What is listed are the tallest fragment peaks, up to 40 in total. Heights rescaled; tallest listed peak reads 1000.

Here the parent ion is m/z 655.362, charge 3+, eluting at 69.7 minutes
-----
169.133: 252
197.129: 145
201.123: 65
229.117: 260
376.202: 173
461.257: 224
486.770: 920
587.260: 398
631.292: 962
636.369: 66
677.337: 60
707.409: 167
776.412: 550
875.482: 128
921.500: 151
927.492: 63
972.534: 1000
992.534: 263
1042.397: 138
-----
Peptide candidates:
* VEAKPEPVAAPVVEDASKK, 0.90
PTMs: none
Chemical formula: C87H146N22O29
Calculated monoisotopic mass: 1963.0626 Da
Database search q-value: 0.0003
Neutral mass: 1963.064 Da
Residues whose order the peaks leave open: V1-E2, A3-P7, V8-A9, E14-K19
What each peak is: 169.133 is PV-CO internal, 197.129 is PV internal, 201.123 is a_2, 229.117 is b_2, 376.202 is b_7 2+, 461.257 is b_9 2+, 486.770 is y_9 2+, 677.337 is y_6, 776.412 is y_7, 875.482 is y_8, 921.500 is b_9, 972.534 is y_9, 992.534 is b_10

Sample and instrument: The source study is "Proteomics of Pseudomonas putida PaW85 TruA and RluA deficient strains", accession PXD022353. Sample species: Pseudomonas putida KT2440. Recorded for this sample: strain: PaW85 (KT2440 isogenic); material: whole cells; genotype: wild type; medium: M9 glucose + casamino acids; time: mid-log phase. Enzyme: trypsin. Mass spectrometer: LTQ Orbitrap XL.